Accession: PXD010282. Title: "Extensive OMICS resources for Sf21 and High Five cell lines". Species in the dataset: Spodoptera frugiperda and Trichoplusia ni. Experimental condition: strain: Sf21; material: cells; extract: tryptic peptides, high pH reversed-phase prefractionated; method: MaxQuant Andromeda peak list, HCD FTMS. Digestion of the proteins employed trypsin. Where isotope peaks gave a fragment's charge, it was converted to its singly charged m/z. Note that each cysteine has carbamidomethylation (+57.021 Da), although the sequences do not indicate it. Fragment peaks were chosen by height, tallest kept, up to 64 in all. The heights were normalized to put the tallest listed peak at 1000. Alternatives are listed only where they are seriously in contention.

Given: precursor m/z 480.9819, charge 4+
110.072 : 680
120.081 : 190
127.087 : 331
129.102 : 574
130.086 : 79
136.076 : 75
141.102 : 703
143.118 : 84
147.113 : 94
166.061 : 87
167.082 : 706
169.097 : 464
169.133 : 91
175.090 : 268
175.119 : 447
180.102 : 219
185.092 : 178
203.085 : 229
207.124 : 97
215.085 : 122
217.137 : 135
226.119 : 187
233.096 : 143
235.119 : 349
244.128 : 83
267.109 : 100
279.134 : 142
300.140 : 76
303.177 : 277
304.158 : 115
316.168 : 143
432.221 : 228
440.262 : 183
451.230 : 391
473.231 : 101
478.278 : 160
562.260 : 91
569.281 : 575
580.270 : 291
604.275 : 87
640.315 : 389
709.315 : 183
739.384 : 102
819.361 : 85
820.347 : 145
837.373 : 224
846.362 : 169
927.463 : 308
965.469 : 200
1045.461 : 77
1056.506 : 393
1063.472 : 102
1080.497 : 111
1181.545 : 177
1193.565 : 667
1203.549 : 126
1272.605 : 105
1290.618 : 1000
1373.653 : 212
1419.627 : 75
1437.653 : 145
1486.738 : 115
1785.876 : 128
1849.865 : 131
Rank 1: APAM[Oxidation]LMPHESTVAHEQR (confidence 60%) or APAMLM[Oxidation]PHESTVAHEQR (confidence 40%)
The doubt is over which residue is modified.
Fragment ions for the leading candidate: 110.072 = immonium H, 141.102 = a2+, 169.097 = b2+, 175.119 = y1+, 207.124 = internal-PH-CO, 235.119 = internal-PH, 267.109 = internal-HE, 303.177 = y2+, 432.221 = y3+, 569.281 = y4+, 640.315 = y5+, 739.384 = y6+, 927.463 = y8+, 1056.506 = y9+, 1063.472 = b10-H2O+, 1193.565 = y10+, 1272.605 = y11-H2O+, 1290.618 = y11+, 1785.876 = y16-CH4SO+, 1849.865 = y16+